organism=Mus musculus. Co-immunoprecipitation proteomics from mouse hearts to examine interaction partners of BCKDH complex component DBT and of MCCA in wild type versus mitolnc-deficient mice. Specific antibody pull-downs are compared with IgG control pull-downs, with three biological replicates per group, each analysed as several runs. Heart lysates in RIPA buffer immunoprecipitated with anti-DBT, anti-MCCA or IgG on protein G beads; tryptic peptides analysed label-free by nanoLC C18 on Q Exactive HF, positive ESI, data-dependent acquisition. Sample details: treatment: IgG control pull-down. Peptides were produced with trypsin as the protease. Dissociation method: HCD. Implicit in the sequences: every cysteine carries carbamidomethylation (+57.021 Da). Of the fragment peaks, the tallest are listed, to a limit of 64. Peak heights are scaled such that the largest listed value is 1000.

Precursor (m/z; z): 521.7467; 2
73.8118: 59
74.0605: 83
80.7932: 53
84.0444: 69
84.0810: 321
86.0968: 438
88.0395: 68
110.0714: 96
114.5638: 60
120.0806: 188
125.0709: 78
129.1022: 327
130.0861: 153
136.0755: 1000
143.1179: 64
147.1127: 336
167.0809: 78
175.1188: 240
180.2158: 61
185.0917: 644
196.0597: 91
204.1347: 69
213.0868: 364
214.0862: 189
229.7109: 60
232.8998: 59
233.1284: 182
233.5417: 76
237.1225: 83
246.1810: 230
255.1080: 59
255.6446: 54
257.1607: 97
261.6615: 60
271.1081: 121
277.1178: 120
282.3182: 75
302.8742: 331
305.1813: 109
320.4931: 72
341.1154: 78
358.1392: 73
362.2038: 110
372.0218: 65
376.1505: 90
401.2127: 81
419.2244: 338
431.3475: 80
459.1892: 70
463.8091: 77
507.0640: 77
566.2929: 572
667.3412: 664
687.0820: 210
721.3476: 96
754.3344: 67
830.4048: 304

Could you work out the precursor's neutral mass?
Applying (m/z − 1.00728) × 2 yields 1041.479 Da.

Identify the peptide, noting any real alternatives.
{"DPYTFGGGTK": "firm, 99%"}

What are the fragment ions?
- 74.06: imm(T)
- 84.08: imm(K-NH3)
- 88.04: a1
- 120.08: imm(F)
- 129.10: y1-H2O
- 130.09: y1-NH3
- 136.08: imm(Y)
- 147.11: y1
- 185.09: a2
- 213.09: b2
- 305.18: y3
- 358.14: b3-H2O
- 362.20: y4
- 376.15: b3
- 401.21: y5-H2O
- 419.22: y5
- 459.19: b4-H2O
- 566.29: y6
- 667.34: y7
- 830.40: y8

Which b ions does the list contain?
b2 and b3.

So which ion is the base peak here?
The ion observed at m/z 136.0755 is imm(Y). It represents the immonium ion of tyrosine.

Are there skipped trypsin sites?
Missed cleavages: none.

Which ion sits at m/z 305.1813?
m/z 305.1813 is labelled y3, which refers to the last 3 residues (GTK), charge 1+.